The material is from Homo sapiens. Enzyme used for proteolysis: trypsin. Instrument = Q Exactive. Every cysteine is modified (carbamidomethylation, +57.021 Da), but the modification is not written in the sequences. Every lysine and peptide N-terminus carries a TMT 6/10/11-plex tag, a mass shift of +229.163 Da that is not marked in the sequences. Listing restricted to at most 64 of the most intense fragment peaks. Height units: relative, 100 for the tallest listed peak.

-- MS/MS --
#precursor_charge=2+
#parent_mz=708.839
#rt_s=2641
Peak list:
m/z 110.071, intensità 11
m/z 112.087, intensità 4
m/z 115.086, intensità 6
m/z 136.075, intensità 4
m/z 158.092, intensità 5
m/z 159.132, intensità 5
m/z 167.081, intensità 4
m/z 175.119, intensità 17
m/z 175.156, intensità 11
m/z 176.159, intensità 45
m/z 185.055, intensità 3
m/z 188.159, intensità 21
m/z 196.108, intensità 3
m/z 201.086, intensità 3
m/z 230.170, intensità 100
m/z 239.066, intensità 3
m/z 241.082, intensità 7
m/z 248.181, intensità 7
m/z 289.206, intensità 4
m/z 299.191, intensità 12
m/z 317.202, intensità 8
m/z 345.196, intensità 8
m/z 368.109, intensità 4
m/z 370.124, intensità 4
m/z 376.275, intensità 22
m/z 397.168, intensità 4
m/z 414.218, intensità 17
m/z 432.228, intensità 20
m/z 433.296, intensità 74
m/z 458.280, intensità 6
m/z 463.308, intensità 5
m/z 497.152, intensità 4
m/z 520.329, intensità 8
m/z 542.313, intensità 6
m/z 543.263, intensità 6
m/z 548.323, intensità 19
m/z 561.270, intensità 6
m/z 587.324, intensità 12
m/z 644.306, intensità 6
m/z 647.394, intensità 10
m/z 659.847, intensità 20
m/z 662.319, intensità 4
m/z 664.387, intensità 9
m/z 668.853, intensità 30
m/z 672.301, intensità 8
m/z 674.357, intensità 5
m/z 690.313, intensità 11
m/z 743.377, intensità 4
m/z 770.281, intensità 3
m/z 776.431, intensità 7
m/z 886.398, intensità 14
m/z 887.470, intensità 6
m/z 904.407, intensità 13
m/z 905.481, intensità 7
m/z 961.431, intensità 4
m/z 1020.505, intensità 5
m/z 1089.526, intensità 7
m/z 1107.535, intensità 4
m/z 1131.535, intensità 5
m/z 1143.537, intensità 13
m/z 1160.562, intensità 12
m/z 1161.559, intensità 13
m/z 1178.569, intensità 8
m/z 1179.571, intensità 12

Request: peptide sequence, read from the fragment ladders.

The precursor sits at m/z 708.839 with charge 2+, so the neutral mass is 1415.663 Da.

y-ion ladder, read starting at the C-terminus, from H2O plus a proton (19.018):
y1 376.275: +357.257 = K(+229.16)
y2 433.296: +57.021 = G
y3 548.323: +115.027 = D
y4 647.394: +99.071 = V
y5 776.431: +129.037 = E
y6 905.481: +129.050 = E
y7 1020.505: +115.024 = D
Taking the last y ion from MH+ leaves 396.17 = S(+79.97) with the terminal +229.16

b-ion series, N-terminus onward, starting at 1.007 (a proton):
b1 397.168: +396.161 = S(+79.97) with the terminal +229.16
b 770.281: +373.113 = a gap, left open

Spectrum assigned to S(+79.97)DEEVDGK (calc. 1415.659 Da).

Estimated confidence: 99%
Assignments:
mz,ion
230.17,intact tag
376.28,y1+
397.17,b1+
414.22,b2-H3PO4+
433.30,y2+
543.26,b3-H3PO4+
548.32,y3+
647.39,y4+
659.85,parent-H3PO4++
672.30,b4-H3PO4+
770.28,b4+
776.43,y5+
886.40,b6-H3PO4+
887.47,y6-H2O+
905.48,y6+
1020.51,y7+